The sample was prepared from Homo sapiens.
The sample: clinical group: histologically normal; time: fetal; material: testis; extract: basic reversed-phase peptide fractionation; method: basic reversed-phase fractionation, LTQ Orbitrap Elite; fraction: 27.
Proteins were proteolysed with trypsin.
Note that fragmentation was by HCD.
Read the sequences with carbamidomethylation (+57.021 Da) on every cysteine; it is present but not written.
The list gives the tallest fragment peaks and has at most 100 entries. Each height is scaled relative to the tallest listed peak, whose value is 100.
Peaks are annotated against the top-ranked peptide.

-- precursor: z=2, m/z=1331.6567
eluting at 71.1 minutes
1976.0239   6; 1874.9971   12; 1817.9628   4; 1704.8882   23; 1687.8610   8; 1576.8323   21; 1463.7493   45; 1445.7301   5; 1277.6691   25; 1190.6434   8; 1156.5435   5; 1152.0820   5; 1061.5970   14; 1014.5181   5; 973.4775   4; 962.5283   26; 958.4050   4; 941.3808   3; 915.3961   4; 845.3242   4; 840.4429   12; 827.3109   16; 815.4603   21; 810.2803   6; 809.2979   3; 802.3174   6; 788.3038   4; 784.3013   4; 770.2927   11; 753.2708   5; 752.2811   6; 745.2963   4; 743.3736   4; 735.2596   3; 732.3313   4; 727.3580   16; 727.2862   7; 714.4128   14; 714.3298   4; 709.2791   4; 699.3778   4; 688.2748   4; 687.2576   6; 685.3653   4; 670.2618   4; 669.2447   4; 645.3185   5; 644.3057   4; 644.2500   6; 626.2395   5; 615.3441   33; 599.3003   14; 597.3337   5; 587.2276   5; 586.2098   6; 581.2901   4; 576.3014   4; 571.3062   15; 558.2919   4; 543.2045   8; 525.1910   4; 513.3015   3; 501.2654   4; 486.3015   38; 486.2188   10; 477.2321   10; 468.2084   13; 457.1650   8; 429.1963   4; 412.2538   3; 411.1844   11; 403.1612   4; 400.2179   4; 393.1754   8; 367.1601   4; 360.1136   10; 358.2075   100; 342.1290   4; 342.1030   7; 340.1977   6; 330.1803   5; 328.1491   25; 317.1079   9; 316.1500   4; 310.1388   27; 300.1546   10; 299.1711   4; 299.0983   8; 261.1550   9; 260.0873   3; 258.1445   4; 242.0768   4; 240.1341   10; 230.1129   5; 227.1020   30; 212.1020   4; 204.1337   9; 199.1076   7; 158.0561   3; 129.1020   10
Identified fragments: y2 +GK at 204.1337 | y3 +G at 261.1550 | y4 +P at 358.2075 | y5 +K at 486.3015 | y6 +E at 615.3441 | y7 +V at 714.4128 | y8 +T at 815.4603 | y9 +F at 962.5283 | y10 +V at 1061.5970 | y11 +E at 1190.6434 | y12 +S at 1277.6691 | y13 +W at 1463.7493 | y14 +I at 1576.8323 | y15 +Q at 1704.8882 | y16 +I at 1817.9628 | y17 +G at 1874.9971 | b2 +(carb)-GG at 158.0561 | b4 +SD at 360.1136 | b5 +P at 457.1650 | b6 +E at 586.2098 | b7 +T at 687.2576 | b8 +T at 788.3038 | b9 +G at 845.3242 | b10 +I at 958.4050 | y1-H2O at 129.1020 | y4-H2O at 340.1977 | y6-H2O at 597.3337 | y13-H2O at 1445.7301 | y15-NH3 at 1687.8610 | b4-H2O at 342.1030 | b7-H2O at 669.2447 | b8-H2O at 770.2927 | b9-H2O at 827.3109 | int(PE-CO) at 199.1076 | int(PGG) at 212.1020 | int(PE) at 227.1020 | int(EK-H2O) at 240.1341 | int(GSD-H2O) at 242.0768 | int(EK) at 258.1445 | int(GSD) at 260.0873 | int(GIQ) at 299.1711 | int(PET-H2O) at 310.1388 | int(SEV) at 316.1500 | int(PET) at 328.1491 | int(DPE) at 342.1290 | int(TGIQ) at 400.2179 | int(WSE) at 403.1612 | int(GIQI) at 412.2538 | int(PETT) at 429.1963 | int(EVFT) at 477.2321 | int(PETTG) at 486.2188 | int(PETTGI) at 599.3003
Candidates, best first:
#1 (carb)-GGSDPETTGIQIWSEVFTVEKPGGK (high)
Monoisotopic mass: 2661.2922 Da
Error: +2.5 ppm
Explained intensity: 71%
Backbone bonds with an ion: 21 of 24
From protein: Atlastin-3 (ATL3, Q6DD88)
Position in protein: 110-134
Measured neutral mass: 2661.299 Da
Order not fixed by the main ion series: G1-G2, S3-D4, G24-K25